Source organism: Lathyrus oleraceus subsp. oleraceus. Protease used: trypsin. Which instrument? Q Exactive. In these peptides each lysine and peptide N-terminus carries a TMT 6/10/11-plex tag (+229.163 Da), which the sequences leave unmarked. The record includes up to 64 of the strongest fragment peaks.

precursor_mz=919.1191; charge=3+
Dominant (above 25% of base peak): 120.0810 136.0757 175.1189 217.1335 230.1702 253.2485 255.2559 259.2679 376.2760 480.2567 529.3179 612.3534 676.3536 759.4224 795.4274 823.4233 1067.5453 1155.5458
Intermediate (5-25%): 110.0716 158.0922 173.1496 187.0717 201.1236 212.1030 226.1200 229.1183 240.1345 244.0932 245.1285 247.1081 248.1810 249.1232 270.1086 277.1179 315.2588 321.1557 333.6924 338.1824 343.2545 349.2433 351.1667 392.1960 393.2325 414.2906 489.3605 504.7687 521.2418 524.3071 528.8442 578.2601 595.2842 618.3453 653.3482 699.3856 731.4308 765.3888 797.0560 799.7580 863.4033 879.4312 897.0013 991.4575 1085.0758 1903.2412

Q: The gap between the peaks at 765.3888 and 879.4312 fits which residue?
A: Observed difference: 114.0424. Matching residue: asparagine (N). Residue mass: 114.0429.

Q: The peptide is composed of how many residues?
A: The peptide is 22 residues long.

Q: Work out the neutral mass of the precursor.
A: Take the m/z, subtract 1.00728, multiply what remains by 3, and you get 2754.335 Da.

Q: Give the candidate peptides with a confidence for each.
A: IADM(ox)FPFFEGTVFENGIDAAYR (prob. 99%)

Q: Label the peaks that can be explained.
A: y1 (175.1189); y2 (338.1824); y4 (480.2567); y5 (595.2842); y7 (765.3888); y8 (879.4312); y10 (1155.5458); b1 (343.2545); b2 (414.2906); b3 (529.3179); b4 (676.3536); b5 (823.4233); b7 (1067.5453); y1-NH3 (158.0922); y2-NH3 (321.1557); y3-NH3 (392.1960); y5-NH3 (578.2601); y9-NH3 (991.4575); b4-CH4SO (612.3534); b5-CH4SO (759.4224); a1 (315.2588); a5 (795.4274); internal-AD (187.0717); internal-TV (201.1236); internal-FP-CO (217.1335); internal-ID (229.1183); internal-EN (244.0932); internal-FP (245.1285); internal-FE-CO (249.1232); internal-FE (277.1179); internal-PFFE (521.2418); imm(F) (120.0810); imm(Y) (136.0757); cleaved tag (230.1702)

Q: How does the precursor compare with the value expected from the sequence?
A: Theoretical m/z = 919.1140, thus error = +5.5 ppm.